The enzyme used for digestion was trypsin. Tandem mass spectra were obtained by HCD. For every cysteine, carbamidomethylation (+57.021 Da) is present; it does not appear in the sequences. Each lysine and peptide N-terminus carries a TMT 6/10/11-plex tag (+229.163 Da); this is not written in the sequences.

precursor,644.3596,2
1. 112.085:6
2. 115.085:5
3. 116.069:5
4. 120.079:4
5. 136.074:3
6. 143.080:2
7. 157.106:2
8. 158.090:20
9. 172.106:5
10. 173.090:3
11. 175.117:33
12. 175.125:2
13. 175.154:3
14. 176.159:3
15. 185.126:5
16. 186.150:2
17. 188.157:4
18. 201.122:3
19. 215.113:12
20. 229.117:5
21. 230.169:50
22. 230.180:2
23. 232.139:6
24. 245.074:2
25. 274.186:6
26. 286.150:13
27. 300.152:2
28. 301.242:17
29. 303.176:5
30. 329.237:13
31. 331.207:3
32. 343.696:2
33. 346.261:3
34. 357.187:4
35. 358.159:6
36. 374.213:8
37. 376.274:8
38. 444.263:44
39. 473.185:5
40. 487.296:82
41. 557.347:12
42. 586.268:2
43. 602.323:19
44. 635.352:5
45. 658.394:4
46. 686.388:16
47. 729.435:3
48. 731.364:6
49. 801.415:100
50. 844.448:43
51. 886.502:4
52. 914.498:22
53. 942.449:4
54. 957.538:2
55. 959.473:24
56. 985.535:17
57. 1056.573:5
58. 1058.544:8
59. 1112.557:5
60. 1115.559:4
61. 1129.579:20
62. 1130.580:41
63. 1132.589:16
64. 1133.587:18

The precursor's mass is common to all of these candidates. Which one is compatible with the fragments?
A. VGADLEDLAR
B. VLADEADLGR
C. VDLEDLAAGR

Answer: C
b and y ion matches: 3 for A, 5 for B and 17 for C.

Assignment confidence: secure
Fragment ions: imm. R-NH3 = 112.085, int. AA-CO = 115.085, int. AA = 143.080, y1-H2O = 157.106, y1-NH3 = 158.090, y1 = 175.117, int. LA = 185.126, int. DL-CO = 201.122, y2-NH3 = 215.113, int. DL = 229.117, cleaved tag = 230.169, y2 = 232.139, int. ED = 245.074, y3-NH3 = 286.150, int. DLA = 300.152, a1 = 301.242, y3 = 303.176, b1 = 329.237, y4-NH3 = 357.187, int. DLE = 358.159, y4 = 374.213, b2 = 444.263, int. DLED = 473.185, y5 = 487.296, b3 = 557.347, y6 = 602.323, parent-H2O 2+ = 635.352, a4 = 658.394, b4 = 686.388, y7 = 731.364, b5 = 801.415, y8 = 844.448, a6 = 886.502, b6 = 914.498, y9-NH3 = 942.449, a7 = 957.538, y9 = 959.473, b7 = 985.535, b8 = 1056.573